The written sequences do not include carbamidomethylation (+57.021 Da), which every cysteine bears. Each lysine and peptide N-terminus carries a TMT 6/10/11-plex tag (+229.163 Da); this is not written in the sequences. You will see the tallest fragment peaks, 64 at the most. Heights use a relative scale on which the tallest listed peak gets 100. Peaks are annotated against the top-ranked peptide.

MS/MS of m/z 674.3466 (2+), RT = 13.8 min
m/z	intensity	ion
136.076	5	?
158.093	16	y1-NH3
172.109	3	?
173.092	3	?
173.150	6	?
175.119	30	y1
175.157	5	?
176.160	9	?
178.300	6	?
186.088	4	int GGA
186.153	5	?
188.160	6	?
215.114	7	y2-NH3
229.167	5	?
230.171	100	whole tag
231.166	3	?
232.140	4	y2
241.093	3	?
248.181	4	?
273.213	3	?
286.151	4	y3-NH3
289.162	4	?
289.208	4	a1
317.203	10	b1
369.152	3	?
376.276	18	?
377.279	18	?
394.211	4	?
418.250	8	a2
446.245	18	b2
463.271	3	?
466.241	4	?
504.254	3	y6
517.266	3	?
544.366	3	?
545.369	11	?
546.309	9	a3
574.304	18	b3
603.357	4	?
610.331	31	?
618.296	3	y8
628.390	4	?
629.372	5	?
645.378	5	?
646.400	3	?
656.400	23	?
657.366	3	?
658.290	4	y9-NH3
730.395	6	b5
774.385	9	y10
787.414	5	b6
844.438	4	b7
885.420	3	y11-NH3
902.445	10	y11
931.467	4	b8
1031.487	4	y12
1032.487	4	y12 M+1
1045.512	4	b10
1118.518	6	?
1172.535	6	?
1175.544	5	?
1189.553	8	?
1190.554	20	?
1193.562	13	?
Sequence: SEQVGGGSGGAGR
Match confidence: 0.99
Close rivals: n/a
Molecular formula: C50[13C]4H91N18[15N]O21; Theoretical neutral mass: 1346.6741 Da; Share of listed intensity explained: 52%; Species: Mus musculus; Precursor neutral mass: 1346.679 Da; Order not fixed by the main ion series: V4-G5

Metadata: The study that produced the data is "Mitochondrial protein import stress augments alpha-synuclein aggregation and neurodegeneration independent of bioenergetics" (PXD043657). The material is from Mus musculus. Sample details: material: spinal cord, Triton X-100 insoluble fraction; extract: 0.5% Triton X-100 insoluble fraction. Proteolysis: trypsin. Mass spectrometer used: Orbitrap Fusion Lumos.